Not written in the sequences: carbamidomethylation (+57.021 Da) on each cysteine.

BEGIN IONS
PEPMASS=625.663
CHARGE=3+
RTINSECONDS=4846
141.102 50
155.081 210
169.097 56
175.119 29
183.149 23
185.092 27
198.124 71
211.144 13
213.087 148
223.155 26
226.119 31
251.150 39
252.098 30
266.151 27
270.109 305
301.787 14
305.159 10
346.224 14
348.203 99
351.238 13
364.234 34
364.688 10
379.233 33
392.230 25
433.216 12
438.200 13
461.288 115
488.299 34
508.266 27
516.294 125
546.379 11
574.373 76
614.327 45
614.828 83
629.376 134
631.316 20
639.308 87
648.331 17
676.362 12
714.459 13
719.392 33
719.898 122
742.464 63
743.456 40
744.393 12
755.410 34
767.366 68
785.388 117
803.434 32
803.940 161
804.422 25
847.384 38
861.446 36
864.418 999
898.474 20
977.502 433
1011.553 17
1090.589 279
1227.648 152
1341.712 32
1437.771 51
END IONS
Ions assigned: 175.119 y1 +R, 508.266 y3 +WF, 639.308 y4 +M, 767.366 y5 +Q, 864.418 y6 +P, 977.502 y7 +I, 1090.589 y8 +I, 1227.648 y9 +H, 614.327 y9++, 1437.771 y11 +PL, 719.392 y11++, 803.434 y13++ +PA, 155.081 b2 +GP, 270.109 b3 +D, 438.200 b5 +PA, 648.331 b7 +PL, 785.388 b8 +H, 898.474 b9 +I, 1011.553 b10 +I, 305.159 y2-NH3, 847.384 y6-NH3, 252.098 b3-H2O, 141.102 internal-PA-CO, 169.097 internal-PA, 183.149 internal-PL-CO, 185.092 internal-PD-CO, 198.124 internal-PQ-CO, 211.144 internal-PL, 213.087 internal-PD, 223.155 internal-LH-CO, 226.119 internal-PQ, 251.150 internal-LH, 266.151 internal-PAP, 348.203 internal-PLH, 364.234 internal-LHI, 379.233 internal-PAPL, 461.288 internal-PLHI, 516.294 internal-PAPLH, 574.373 internal-PLHII, 629.376 internal-PAPLHI
Call: GPDPAPLHIIPQMWFR
How sure: firm
Not ruled out: none
Formula: C89H131N23O20S
Calculated monoisotopic mass: 1873.9661 Da
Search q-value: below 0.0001
Source protein: Mannosyl-oligosaccharide glucosidase (SMACR_02453, A0A8S8ZVH8)
Residues: 200-215
Protein's organism: Sordaria macrospora
Neutral mass: 1873.967 Da
Residues whose order the peaks leave open: G1-P2, P4-A5, P6-L7, W14-F15

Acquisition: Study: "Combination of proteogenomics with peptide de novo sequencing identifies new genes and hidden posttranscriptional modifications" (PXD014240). Sample organism: Sordaria macrospora. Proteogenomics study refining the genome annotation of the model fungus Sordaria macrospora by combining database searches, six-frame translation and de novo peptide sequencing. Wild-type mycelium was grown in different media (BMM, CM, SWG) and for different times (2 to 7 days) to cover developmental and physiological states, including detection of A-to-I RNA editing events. Recorded for this sample: strain: R19027 (wild type); genotype: wild type; genome: PRJNA391581; material: mycelium; time: 7 days; medium: BMM liquid medium; method: trypsin digestion, pH 8. Proteolytic enzyme: trypsin.